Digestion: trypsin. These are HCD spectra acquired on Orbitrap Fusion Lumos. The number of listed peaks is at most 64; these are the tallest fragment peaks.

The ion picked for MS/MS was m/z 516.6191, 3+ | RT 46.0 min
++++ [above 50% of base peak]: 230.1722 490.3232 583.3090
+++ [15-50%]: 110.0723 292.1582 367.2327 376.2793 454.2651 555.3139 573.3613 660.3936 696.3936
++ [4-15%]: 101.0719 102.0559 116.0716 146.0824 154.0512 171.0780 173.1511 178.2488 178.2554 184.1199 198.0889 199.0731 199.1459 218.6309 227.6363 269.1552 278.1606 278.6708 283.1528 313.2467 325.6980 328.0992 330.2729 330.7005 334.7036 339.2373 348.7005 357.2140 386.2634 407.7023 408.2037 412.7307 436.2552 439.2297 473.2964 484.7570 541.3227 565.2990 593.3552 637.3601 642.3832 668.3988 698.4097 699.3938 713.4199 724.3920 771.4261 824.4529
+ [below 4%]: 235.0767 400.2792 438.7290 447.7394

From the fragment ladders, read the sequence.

In neutral form, the 3+ precursor at m/z 516.6191 has a mass of 1546.835 Da.

y series, read from the C-terminus, starting from water plus a proton (19.018):
y1 376.2793: +357.2615 = K(+229.16)
y2 490.3232: +114.0439 = N
y3 637.3601: +147.0369 = M(+15.99)
y4 724.3920: +87.0319 = S
Gap from the last y ion to MH+: 823.45 = residues not identified by this step

b ladder, starting at 1.007 for a proton, read from the N-terminus:
b1 367.2327: +366.2254 = H with the terminal +229.16
b2 454.2651: +87.0324 = S
b3 583.3090: +129.0439 = E
b4 696.3936: +113.0846 = L/I
b5 824.4529: +128.0593 = Q

The match is the peptide [TMT6plex]-HSELQSM[Oxidation]NK[TMT6plex]. Its calculated mass is 1546.818 Da. Telling L from I takes more than these masses.

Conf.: very high
Fragment assignments:
b3	583.3090
tag ion	230.1722
y2	490.3232
b4	696.3936
y4-CH4SO	660.3936
b3^2+	292.1582
b1	367.2327
y1	376.2793
immonium H	110.0723
b2	454.2651
y3-CH4SO	573.3613
a3	555.3139
a4	668.3988
b3-H2O^2+	283.1528
b4^2+	348.7005
b5	824.4529
y4	724.3920
immonium Q	101.0719
b3-H2O	565.2990
y2-NH3	473.2964
y3	637.3601
b2^2+	227.6363
a1	339.2373
b2-H2O^2+	218.6309
b2-H2O	436.2552
b5^2+	412.7307
immonium E	102.0559
b1^2+	184.1199
int. SM[Oxidation]	235.0767